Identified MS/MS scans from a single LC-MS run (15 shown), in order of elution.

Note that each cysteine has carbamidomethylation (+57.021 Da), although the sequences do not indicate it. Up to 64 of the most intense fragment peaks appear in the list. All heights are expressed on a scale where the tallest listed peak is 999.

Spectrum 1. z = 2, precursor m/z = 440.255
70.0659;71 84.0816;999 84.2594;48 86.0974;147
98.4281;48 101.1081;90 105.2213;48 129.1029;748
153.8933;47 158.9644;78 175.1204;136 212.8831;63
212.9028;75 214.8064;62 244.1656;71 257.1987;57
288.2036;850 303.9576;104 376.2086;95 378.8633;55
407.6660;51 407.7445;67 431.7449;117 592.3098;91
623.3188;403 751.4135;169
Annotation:
y1 175.1204
y2 288.2036
y5 623.3188
y6 751.4135
y6^2 376.2086
b2 257.1987
b5 592.3098
a1 101.1081
p-NH3^2 431.7449
imm(K-NH3) 84.0816
imm(L/I) 86.0974
Putative peptide: KKGYDLR, probability 0.99
Modifications: none | Calculated mass: 878.4974 Da | Bonds covered: 4 of 6

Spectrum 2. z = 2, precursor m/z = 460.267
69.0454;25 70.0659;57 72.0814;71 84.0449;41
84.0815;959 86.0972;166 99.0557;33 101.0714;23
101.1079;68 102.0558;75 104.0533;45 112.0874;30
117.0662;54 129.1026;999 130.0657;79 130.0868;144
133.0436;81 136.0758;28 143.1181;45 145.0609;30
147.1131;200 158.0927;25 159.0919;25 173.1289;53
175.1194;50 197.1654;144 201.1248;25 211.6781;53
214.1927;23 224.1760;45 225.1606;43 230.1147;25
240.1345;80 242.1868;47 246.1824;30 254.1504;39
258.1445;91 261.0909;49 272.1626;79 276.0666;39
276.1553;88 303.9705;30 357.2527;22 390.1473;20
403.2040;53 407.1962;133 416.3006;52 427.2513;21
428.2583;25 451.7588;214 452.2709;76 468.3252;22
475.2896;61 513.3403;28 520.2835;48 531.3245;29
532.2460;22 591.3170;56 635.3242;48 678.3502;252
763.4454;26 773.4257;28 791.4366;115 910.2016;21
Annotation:
y1 147.1131
y2 276.1553
y3 407.1962
y4 520.2835
y5 591.3170
y6 678.3502
y7 791.4366
b2 242.1868
b5 513.3403
b7 773.4257
y1-H2O 129.1026
y1-NH3 130.0868
y2-H2O 258.1445
b2-H2O 224.1760
b2-NH3 225.1606
a1 101.1079
a2 214.1927
p-NH3^2 451.7588
int LSA-H2O 254.1504
int LSA 272.1626
int SAIM 403.2040
imm(E-H2O) 84.0449
imm(K-NH3) 84.0815
imm(L/I) 86.0972
imm(E) 102.0558
imm(M) 104.0533
Putative peptide: KLSAIMEK, probability 0.99
Modifications: none | Calculated mass: 918.5208 Da | Bonds covered: 7 of 7

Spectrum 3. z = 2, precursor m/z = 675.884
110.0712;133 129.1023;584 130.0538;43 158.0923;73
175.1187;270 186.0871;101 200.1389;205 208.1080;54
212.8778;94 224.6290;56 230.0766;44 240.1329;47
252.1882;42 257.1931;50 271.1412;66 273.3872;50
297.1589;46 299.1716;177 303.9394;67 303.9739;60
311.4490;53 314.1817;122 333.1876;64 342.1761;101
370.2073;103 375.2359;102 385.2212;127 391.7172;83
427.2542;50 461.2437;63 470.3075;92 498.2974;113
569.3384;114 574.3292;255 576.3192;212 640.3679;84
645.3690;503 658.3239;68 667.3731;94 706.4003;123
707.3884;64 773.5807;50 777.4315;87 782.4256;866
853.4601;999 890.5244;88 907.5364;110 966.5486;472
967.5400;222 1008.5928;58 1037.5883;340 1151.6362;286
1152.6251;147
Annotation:
y1 175.1187
y3 333.1876
y4 461.2437
y5 574.3292
y6 645.3690
y7 782.4256
y7^2 391.7172
y8 853.4601
y9 966.5486
y10 1037.5883
y11 1151.6362
y11^2 576.3192
y12^2 640.3679
b2 200.1389
b3 314.1817
b4 385.2212
b5 498.2974
b6 569.3384
b7 706.4003
b8 777.4315
b9 890.5244
y1-NH3 158.0923
b3-NH3 297.1589
a5 470.3075
p-NH3^2 667.3731
int NA 186.0871
int NAL 299.1716
int NALA 370.2073
imm(H) 110.0712
Putative peptide: AKNALAHALQSAR, probability 0.99
Modifications: none | Calculated mass: 1349.7528 Da | Bonds covered: 11 of 12

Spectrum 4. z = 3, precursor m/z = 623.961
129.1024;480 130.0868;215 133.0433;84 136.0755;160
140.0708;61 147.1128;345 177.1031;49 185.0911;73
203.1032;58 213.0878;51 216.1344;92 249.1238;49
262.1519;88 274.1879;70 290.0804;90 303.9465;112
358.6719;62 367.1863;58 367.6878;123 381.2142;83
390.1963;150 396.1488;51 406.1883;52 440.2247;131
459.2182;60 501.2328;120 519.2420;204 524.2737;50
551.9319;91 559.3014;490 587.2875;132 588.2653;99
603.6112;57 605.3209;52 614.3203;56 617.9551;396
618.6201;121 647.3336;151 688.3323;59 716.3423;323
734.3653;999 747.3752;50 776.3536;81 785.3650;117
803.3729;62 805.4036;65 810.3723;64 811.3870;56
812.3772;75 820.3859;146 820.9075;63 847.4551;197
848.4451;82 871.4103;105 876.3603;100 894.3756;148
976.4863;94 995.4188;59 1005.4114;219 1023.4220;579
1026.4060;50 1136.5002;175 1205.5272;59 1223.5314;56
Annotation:
y1 147.1128
y3 390.1963
y4 519.2420
y5 647.3336
y6 734.3653
y6^2 367.6878
y7 847.4551
y8 976.4863
y13^2 820.3859
b7 894.3756
b8 1023.4220
b9 1136.5002
b10 1223.5314
y1-H2O 129.1024
y1-NH3 130.0868
y4-H2O 501.2328
y12-NH3^2 776.3536
y13-H2O^2 811.3870
b2-H2O 213.0878
b4-H2O 440.2247
b5-H2O 587.2875
b6-H2O 716.3423
b6-H2O^2 358.6719
b7-H2O 876.3603
b8-H2O 1005.4114
b10-H2O 1205.5272
a2 203.1032
a8 995.4188
p-H2O^3 617.9551
int SK 216.1344
int EC 290.0804
int SKEN 459.2182
imm(C(cam)) 133.0433
Putative peptide: ETARFECEISKENEK, probability 0.99
Modifications: only the fixed ones | Calculated mass: 1868.8574 Da | Bonds covered: 8 of 14

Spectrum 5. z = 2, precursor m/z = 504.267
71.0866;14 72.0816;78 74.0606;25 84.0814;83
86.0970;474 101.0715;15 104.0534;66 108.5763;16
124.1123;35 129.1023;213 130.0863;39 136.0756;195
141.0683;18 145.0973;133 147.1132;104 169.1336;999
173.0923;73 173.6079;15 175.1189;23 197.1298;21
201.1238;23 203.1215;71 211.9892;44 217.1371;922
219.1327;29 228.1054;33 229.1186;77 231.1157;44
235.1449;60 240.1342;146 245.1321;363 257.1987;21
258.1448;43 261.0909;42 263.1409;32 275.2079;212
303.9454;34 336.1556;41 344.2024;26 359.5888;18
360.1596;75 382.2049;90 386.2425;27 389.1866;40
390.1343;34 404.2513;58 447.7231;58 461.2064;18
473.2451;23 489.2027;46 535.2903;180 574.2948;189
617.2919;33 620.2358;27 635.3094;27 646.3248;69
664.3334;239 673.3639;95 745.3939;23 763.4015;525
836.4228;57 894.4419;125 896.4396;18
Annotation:
y1 147.1132
y2 275.2079
y3 404.2513
y4 535.2903
y5 664.3334
y6 763.4015
y6^2 382.2049
y7 894.4419
y7^2 447.7231
b2 245.1321
b3 344.2024
b4 473.2451
y1-H2O 129.1023
y1-NH3 130.0863
y2-H2O 257.1987
y3-H2O 386.2425
y5-H2O 646.3248
y6-H2O 745.3939
a2 217.1371
int VE-CO 201.1238
int MV-CO 203.1215
int VE 229.1186
int MV 231.1157
int EK-H2O 240.1342
int EK 258.1448
int EM 261.0909
int MVE 360.1596
int MEK 389.1866
int EME 390.1343
int VEME 489.2027
imm(V) 72.0816
imm(K-NH3) 84.0814
imm(L/I) 86.0970
imm(M) 104.0534
Putative peptide: LMVEMEKK, probability 0.99
Modifications: none | Calculated mass: 1006.5191 Da | Bonds covered: 7 of 7

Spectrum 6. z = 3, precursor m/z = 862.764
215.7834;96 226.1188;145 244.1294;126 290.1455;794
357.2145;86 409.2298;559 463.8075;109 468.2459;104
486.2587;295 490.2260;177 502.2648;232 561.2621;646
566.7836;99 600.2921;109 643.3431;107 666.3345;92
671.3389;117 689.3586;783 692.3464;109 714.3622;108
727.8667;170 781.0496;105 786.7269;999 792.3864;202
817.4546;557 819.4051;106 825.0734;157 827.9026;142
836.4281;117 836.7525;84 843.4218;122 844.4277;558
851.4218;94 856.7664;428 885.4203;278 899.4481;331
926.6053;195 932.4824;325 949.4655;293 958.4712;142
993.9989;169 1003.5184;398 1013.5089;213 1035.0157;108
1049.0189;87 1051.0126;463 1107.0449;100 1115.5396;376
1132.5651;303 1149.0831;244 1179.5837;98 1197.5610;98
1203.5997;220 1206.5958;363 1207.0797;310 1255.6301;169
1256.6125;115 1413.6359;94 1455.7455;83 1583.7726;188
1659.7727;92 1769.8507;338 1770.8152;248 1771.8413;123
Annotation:
y7 819.4051
y8 932.4824
y9 1003.5184
y9^2 502.2648
y10 1132.5651
y10^2 566.7836
y22^2 1206.5958
b11^2 561.2621
b14^2 727.8667
b15 1583.7726
b15^2 792.3864
b16^2 827.9026
y10-NH3 1115.5396
y12-NH3^2 689.3586
b9-H2O 885.4203
p-H2O^3 856.7664
int FAA 290.1455
Putative peptide: SSSNWVGKGFAAVYEAICGGEIRK, probability 0.90
Modifications: only the fixed ones | Calculated mass: 2585.2697 Da | Bonds covered: 6 of 23

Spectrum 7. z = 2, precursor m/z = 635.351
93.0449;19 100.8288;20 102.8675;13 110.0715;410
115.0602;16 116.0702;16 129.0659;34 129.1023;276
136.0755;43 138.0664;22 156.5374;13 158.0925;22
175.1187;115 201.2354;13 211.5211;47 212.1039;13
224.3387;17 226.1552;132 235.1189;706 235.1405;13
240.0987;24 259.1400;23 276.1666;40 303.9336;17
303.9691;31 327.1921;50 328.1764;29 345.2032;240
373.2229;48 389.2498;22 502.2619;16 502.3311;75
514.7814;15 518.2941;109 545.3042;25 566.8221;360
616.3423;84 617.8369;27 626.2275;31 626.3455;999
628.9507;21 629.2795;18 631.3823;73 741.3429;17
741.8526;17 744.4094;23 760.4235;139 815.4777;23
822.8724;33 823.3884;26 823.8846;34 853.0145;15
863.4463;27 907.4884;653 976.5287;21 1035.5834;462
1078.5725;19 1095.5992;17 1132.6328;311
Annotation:
y1 175.1187
y2 276.1666
y3 389.2498
y4 502.3311
y5 631.3823
y6 760.4235
y7 907.4884
y8 1035.5834
y8^2 518.2941
y9 1132.6328
y9^2 566.8221
b2 235.1189
b9 1095.5992
y1-NH3 158.0925
y2-NH3 259.1400
b3-H2O 345.2032
b7-H2O 863.4463
b8-H2O 976.5287
b9-NH3 1078.5725
p-H2O^2 626.3455
int PK 226.1552
int PKF 373.2229
imm(H) 110.0715
Putative peptide: HPKFEEILTR, probability 0.99
Modifications: none | Calculated mass: 1268.6877 Da | Bonds covered: 9 of 9

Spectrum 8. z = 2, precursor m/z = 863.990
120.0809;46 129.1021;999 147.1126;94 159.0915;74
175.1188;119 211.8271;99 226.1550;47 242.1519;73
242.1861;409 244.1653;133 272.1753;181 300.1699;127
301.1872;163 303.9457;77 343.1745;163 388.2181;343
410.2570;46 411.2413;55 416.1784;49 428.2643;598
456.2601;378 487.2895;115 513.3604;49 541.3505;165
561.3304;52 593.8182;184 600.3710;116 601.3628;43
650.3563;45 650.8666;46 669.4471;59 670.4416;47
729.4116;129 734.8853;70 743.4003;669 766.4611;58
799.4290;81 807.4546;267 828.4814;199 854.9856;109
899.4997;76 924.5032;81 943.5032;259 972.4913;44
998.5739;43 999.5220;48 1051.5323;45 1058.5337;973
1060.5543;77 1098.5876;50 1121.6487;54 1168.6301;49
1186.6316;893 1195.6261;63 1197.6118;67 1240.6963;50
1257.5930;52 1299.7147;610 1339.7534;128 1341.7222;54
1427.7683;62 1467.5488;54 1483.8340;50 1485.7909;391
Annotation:
y1 147.1126
y2 244.1653
y3 301.1872
y4 388.2181
y5 487.2895
y6 600.3710
y7 729.4116
y8 828.4814
y9 943.5032
y10 1058.5337
y11 1186.6316
y11^2 593.8182
y12 1299.7147
y12^2 650.3563
y13 1485.7909
y13^2 743.4003
y14^2 807.4546
b2 242.1861
b3 428.2643
b4 541.3505
b5 669.4471
b7 899.4997
b8 998.5739
b10 1240.6963
b11 1339.7534
y1-H2O 129.1021
y2-H2O 226.1550
y11-H2O 1168.6301
y13-NH3^2 734.8853
b3-H2O 410.2570
b3-NH3 411.2413
b6-H2O 766.4611
p-H2O^2 854.9856
int WL-CO 272.1753
int WL 300.1699
imm(W) 159.0915
Putative peptide: IKWLKDDVELVSGPK, probability 0.99
Modifications: none | Calculated mass: 1725.9665 Da | Bonds covered: 14 of 14

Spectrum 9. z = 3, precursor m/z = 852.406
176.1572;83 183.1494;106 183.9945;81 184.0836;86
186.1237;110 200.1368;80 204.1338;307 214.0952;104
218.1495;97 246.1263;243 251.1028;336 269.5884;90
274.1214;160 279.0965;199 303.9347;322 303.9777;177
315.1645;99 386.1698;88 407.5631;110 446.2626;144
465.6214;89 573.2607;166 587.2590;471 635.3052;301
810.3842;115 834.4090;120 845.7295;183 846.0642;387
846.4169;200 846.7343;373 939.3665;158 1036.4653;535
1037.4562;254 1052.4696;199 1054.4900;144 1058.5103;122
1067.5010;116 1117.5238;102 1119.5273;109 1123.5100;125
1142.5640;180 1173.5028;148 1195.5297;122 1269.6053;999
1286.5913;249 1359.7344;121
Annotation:
y2 218.1495
y9 1058.5103
y11 1269.6053
y11^2 635.3052
b2 279.0965
b9 1036.4653
b10 1173.5028
b10^2 587.2590
b11 1286.5913
y2-H2O 200.1368
a2 251.1028
p-NH3^3 846.7343
Putative peptide: DYEDTKANVHIPNDMMNHVLAK, probability 0.90
Modifications: none | Calculated mass: 2554.1944 Da | Bonds covered: 6 of 21

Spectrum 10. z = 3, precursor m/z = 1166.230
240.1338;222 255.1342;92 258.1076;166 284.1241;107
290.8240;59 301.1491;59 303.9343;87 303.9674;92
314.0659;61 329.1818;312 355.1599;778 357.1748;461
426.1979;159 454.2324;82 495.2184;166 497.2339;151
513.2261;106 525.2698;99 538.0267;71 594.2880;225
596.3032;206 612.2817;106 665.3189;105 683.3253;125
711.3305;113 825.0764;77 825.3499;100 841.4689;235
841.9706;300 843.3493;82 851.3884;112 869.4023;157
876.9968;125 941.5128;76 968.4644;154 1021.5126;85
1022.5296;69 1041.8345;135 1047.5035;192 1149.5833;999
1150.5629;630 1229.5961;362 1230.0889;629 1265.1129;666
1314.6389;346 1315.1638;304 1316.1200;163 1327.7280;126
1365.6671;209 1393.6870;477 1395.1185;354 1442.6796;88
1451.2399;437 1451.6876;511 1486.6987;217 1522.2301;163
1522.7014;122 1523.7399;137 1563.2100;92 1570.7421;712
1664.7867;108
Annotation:
y12 1327.7280
y15^2 841.4689
y16^2 876.9968
y20^2 1149.5833
y21^2 1229.5961
y22^2 1265.1129
y23^2 1314.6389
y25^2 1393.6870
y27^2 1486.6987
y28^2 1522.2301
y29^2 1570.7421
b4 357.1748
b5 454.2324
b6 525.2698
b7 596.3032
b8 711.3305
b10 869.4023
b11 968.4644
y26-NH3^2 1442.6796
b10-H2O 851.3884
b12-H2O 1021.5126
a4 329.1818
int PAA 240.1338
int AGE 258.1076
int GEP 284.1241
int AGEP 355.1599
y15^2 M+1 841.9706
y21^2 M+1 1230.0889
Putative peptide: VAGEPAADGTVACPCCQAPTRPQALSTNLQLSR, probability 0.90
Modifications: only the fixed ones | Calculated mass: 3495.6657 Da | Bonds covered: 12 of 32

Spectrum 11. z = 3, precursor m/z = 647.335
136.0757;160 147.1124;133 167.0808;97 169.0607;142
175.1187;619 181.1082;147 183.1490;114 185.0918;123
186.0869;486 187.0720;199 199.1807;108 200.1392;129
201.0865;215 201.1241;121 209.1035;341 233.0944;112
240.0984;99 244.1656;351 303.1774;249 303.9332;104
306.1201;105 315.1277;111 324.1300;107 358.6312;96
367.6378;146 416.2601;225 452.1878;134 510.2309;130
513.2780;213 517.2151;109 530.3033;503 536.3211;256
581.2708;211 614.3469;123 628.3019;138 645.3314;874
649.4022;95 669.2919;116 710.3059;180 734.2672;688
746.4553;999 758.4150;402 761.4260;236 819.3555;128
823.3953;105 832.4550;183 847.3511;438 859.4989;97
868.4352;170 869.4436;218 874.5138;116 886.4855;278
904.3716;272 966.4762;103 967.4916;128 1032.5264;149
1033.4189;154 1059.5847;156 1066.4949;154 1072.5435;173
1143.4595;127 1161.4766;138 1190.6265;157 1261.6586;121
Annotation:
y1 175.1187
y4 536.3211
y5 649.4022
y6 746.4553
y7 874.5138
y9 1059.5847
y9^2 530.3033
y10 1190.6265
y11 1261.6586
b2 186.0869
y16-NH3^2 869.4436
b2-NH3 169.0607
int DAH 324.1300
Putative peptide: ANIGDAHAMGQQPITFLR, probability 0.90
Modifications: none | Calculated mass: 1938.9734 Da | Bonds covered: 9 of 17

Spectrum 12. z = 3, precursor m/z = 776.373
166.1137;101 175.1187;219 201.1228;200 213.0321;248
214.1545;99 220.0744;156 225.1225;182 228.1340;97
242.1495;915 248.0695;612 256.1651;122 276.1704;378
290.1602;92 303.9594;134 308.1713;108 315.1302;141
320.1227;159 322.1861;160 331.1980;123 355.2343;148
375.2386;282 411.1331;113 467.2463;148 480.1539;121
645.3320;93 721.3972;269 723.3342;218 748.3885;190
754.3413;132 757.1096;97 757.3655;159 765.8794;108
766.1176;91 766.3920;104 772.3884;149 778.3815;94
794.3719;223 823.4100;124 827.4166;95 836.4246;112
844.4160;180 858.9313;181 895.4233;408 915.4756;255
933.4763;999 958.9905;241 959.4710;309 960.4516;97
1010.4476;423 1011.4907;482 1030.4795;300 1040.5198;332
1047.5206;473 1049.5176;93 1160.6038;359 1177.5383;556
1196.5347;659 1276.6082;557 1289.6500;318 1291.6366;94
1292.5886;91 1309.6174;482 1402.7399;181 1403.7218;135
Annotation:
y3 331.1980
y6 721.3972
y7 836.4246
y8 933.4763
y8^2 467.2463
y9 1047.5206
y10 1160.6038
y11 1289.6500
y11^2 645.3320
y12 1402.7399
y14^2 823.4100
y15^2 858.9313
y16^2 915.4756
y17^2 958.9905
y18^2 1040.5198
b2 248.0695
b3 411.1331
b4-H2O 480.1539
a2 220.0744
int ADQ 315.1302
Putative peptide: SCYSLADQLELNPDFSRPSK, probability 0.99
Modifications: only the fixed ones | Calculated mass: 2326.0900 Da | Bonds covered: 13 of 19
Apparently also in the isolation window: FKVFADYEEYIK, 2+, precursor 776.39. Ions: b2 276.1704, b3 375.2386, y8 1030.4795, y9 1177.5383, y10 1276.6082, b10 1292.5886

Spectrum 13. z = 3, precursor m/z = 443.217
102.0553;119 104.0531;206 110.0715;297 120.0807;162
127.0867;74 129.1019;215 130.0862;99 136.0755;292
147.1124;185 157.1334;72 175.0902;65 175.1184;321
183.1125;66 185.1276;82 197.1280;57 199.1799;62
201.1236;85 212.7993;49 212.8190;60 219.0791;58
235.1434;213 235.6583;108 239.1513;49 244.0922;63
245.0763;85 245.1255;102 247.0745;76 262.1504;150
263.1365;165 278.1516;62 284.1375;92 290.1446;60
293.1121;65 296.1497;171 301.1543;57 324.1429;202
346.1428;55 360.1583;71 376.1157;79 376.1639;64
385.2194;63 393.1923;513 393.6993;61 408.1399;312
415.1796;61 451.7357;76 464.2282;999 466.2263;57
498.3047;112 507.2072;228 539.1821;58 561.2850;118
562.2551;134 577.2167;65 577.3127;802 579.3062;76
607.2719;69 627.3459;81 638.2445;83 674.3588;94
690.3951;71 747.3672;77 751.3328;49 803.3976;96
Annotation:
y1 175.1184
y2 262.1504
y3 393.1923
y4 464.2282
y5 577.3127
y6 690.3951
b2 263.1365
b4 507.2072
b5 638.2445
b6 751.3328
y3-NH3 376.1639
b2-H2O 245.1255
a2 235.1434
int LA-CO 157.1334
int LA 185.1276
int MS 219.0791
int ED 245.0763
int DM 247.0745
int YE 293.1121
int DMI 360.1583
int EDM 376.1157
int YED 408.1399
int YEDM 539.1821
imm(E) 102.0553
imm(M) 104.0531
imm(Y) 136.0755
Putative peptide: VYEDMILAMSR, probability 0.99
Modifications: none | Calculated mass: 1326.6312 Da | Bonds covered: 8 of 10

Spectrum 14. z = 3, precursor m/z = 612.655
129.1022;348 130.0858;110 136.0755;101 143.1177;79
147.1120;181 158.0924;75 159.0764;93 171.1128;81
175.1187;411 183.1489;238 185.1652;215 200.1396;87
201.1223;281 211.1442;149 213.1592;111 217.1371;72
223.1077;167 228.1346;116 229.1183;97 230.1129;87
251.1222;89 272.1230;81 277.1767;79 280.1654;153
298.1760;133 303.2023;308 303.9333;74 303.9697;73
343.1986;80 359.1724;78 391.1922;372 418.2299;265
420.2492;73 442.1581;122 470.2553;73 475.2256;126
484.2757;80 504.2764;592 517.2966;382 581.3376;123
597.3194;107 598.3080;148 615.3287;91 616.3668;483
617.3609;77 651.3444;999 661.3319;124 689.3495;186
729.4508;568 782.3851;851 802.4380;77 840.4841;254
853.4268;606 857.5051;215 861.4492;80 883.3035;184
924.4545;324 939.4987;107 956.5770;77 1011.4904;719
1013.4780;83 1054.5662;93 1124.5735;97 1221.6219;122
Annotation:
y1 175.1187
y3 391.1922
y4 504.2764
y5 651.3444
y6 782.3851
y7 853.4268
y8 924.4545
y9 1011.4904
y10 1124.5735
y11 1221.6219
b5 615.3287
b10 1054.5662
y1-NH3 158.0924
b5-H2O 597.3194
int SA 159.0764
int PL-CO 183.1489
int NI-CO 200.1396
int LS 201.1223
int PL 211.1442
int NI 228.1346
int SAA 230.1129
int PLS-H2O 280.1654
int PLS 298.1760
int LSAA 343.1986
int NIM 359.1724
Putative peptide: QKNIMPLSAAMFLSER, probability 0.99
Modifications: none | Calculated mass: 1834.9434 Da | Bonds covered: 10 of 15

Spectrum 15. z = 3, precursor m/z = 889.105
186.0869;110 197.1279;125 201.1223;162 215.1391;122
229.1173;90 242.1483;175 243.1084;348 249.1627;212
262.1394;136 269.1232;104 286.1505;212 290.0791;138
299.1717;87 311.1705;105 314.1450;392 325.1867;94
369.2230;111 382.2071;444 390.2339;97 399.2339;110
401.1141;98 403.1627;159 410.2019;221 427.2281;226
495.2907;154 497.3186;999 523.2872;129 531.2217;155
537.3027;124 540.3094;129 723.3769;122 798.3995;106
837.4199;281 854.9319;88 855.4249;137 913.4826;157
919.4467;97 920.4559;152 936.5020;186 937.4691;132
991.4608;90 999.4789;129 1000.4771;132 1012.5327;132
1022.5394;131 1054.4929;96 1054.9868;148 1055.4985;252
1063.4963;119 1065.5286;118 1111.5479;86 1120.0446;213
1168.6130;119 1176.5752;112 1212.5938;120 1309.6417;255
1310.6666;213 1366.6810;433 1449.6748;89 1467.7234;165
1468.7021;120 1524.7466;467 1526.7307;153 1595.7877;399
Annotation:
y2 262.1394
y3 390.2339
y4 537.3027
y5 723.3769
y6 837.4199
y7 936.5020
y8 1065.5286
y9 1212.5938
y10 1309.6417
y11 1366.6810
y12 1467.7234
y13 1524.7466
y14 1595.7877
y14^2 798.3995
y15^2 854.9319
y16^2 919.4467
y17^2 999.4789
y18^2 1063.4963
y19^2 1120.0446
y20^2 1176.5752
b3 243.1084
b4 314.1450
b5 427.2281
b6 540.3094
y18-H2O^2 1054.4929
y18-NH3^2 1054.9868
y19-NH3^2 1111.5479
b5-NH3 410.2019
b6-NH3 523.2872
a4 286.1505
a5 399.2339
int AN 186.0869
int EV-CO 201.1223
int EV 229.1173
int LQ 242.1483
int CE 290.0791
int NAL 299.1717
int CEI 403.1627
int LQCE 531.2217
Putative peptide: GANALLQCEIAGTGPFEVNWFKDK, probability 0.99
Modifications: only the fixed ones | Calculated mass: 2664.3006 Da | Bonds covered: 20 of 23

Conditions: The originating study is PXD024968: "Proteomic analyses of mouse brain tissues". Material from Mus musculus was analysed. Tissue proteins run briefly into an SDS-PAGE gel, single band excised, trypsin digested; label-free shotgun LC-MS/MS on a Q Exactive HF; Mascot search against mouse SwissProt. The proteins underwent trypsin digestion. MS2 spectra: HCD, acquired on Q Exactive HF.